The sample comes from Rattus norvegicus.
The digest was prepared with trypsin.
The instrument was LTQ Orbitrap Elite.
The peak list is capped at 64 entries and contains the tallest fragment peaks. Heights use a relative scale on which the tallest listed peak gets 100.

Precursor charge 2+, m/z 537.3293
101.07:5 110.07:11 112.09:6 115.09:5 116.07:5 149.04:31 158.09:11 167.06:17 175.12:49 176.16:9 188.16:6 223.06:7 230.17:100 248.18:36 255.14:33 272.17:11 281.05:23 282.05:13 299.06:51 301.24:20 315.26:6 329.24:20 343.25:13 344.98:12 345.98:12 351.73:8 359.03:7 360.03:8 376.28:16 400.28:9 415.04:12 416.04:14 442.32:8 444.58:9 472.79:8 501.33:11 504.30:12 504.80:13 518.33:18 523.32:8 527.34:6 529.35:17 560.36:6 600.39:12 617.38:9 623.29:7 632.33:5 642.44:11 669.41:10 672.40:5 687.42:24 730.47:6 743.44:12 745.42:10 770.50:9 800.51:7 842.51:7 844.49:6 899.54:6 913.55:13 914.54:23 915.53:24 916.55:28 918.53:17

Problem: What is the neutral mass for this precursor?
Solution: The value is 1072.644 Da, the product of (m/z − 1.00728) and 2.

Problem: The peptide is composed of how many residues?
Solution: A total of 7 residues.

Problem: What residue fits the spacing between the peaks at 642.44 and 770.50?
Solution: The gap amounts to 128.06; the matching residue is glutamine (Q) at residue mass 128.06.

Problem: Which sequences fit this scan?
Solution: [+229.1629]-VLSLQER
Certainty: highly likely

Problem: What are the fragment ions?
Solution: {"immonium Q": 101.07, "immonium R-NH3": 112.09, "y1-NH3": 158.09, "y1": 175.12, "cleaved tag": 230.17, "a1": 301.24, "b1": 329.24, "b2": 442.32, "b3": 529.35, "y5": 632.33, "b4": 642.44, "y6": 745.42, "b5": 770.50, "b6": 899.54}

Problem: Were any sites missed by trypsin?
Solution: No.